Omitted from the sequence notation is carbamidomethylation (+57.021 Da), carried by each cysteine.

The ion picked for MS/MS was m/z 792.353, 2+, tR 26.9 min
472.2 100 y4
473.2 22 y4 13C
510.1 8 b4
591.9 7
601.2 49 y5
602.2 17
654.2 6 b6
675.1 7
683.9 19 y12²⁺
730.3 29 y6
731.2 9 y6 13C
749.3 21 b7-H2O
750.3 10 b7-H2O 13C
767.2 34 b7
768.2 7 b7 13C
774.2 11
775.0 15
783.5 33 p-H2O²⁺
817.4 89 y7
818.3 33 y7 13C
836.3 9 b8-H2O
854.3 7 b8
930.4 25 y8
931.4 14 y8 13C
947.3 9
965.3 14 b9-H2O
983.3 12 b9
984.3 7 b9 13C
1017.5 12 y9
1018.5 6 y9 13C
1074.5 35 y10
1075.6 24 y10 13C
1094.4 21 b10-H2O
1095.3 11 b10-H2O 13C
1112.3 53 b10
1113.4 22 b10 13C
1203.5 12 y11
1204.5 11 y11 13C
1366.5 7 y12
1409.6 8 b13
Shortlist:
#1 GCYEGSLSEEPSIR - confident
Molecular formula: C65H102N18O26S
Calculated mass: 1582.6933 Da
Backbone bonds with an ion: 10 of 13

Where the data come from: This one is from Homo sapiens. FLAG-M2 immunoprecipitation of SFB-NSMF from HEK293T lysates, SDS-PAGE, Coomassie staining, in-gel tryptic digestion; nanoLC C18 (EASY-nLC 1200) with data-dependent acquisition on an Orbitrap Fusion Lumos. Sample conditions: strain: HEK293T; material: cell lysate; extract: FLAG-M2 immunoprecipitation, in-gel digest. Digestion enzyme: trypsin. Data were collected with CID fragmentation on Orbitrap Fusion Lumos. Fragment tolerance: 0.5 m/z.